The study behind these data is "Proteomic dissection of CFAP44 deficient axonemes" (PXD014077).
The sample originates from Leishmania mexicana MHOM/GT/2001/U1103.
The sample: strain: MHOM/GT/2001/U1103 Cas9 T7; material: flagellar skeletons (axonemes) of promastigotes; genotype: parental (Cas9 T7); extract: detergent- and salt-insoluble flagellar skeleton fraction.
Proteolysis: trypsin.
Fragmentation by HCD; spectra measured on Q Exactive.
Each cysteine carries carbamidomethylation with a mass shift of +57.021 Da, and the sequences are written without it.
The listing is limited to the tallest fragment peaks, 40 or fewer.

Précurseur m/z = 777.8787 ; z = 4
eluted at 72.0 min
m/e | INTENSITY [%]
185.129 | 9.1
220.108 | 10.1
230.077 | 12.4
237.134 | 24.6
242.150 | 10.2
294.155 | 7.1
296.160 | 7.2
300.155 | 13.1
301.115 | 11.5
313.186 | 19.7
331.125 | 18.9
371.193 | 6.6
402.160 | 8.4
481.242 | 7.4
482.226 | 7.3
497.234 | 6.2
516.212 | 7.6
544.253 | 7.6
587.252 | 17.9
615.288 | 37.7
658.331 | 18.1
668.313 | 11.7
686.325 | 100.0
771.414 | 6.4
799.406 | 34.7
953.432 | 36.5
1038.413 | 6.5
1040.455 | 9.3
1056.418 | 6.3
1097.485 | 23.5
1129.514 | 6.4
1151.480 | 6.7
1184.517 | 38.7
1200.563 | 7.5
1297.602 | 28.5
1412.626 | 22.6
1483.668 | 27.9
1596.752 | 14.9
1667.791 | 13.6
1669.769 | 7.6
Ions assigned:
ion	m/z
y7	953.432
y9 +GS	1097.485
y10 +S	1184.517
y11 +L	1297.602
y12 +D	1412.626
y13 +A	1483.668
y14 +L	1596.752
y15 +A	1667.791
b2 +VH	237.134
b3 +G	294.155
b5 +SY	544.253
b6 +A	615.288
b7 +A	686.325
b8 +I	799.406
b13	1200.563
b7-H2O	668.313
a7	658.331
a8	771.414
int. AI	185.129
int. GGD	230.077
int. LQ	242.150
int. DAL	300.155
int. GGDA	301.115
int. ALQ	313.186
int. TGGD	331.125
int. ALAD	371.193
Interpretation: VHGSYAAITGGDALQALADLSGSPMCRFDK
Posterior probability: 99%
Modifications: only the fixed ones
Mass error: +1.7 ppm
Share of listed intensity explained: 83%
Bonds covered: 15 of 29
Measured neutral mass: 3107.486 Da